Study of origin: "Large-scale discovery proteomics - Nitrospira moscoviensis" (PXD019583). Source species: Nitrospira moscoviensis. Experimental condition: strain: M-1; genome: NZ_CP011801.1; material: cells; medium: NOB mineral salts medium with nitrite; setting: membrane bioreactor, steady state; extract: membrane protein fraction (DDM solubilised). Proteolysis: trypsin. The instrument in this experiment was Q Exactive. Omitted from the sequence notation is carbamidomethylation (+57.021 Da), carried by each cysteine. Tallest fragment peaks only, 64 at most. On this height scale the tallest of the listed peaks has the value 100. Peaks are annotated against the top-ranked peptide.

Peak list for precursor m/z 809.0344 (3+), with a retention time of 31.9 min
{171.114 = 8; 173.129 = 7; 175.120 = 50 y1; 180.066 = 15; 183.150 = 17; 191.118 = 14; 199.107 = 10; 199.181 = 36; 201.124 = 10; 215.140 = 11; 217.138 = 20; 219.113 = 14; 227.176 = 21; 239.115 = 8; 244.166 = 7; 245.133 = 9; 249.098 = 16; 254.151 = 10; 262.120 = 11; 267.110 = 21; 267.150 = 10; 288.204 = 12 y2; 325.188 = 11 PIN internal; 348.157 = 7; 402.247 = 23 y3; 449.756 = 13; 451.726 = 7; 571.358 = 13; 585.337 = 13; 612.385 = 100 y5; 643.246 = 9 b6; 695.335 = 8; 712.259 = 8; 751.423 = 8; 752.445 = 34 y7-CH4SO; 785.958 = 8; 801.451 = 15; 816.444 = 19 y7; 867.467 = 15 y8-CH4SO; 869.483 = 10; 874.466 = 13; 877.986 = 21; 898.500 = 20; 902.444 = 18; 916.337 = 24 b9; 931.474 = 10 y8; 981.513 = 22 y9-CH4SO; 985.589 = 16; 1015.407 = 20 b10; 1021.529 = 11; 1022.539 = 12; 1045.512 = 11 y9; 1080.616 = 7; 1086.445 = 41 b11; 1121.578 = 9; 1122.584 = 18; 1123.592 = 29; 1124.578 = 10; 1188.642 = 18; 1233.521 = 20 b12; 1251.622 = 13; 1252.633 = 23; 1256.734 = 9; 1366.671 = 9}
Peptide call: GFDADHGTDVAFFNDGM[Oxidation]PINLR [99%]
Modified residues: oxidation on M17 | Chemical formula: C106H153N29O35S | Theoretical neutral mass: 2424.0805 Da | Mass error: +0.4 ppm | Backbone bonds with an ion: 12 of 21 | Source protein: Putative TonB-dependent receptor (NITMOv2_0566, A0A0K2G8T2) | Organism: Nitrospira moscoviensis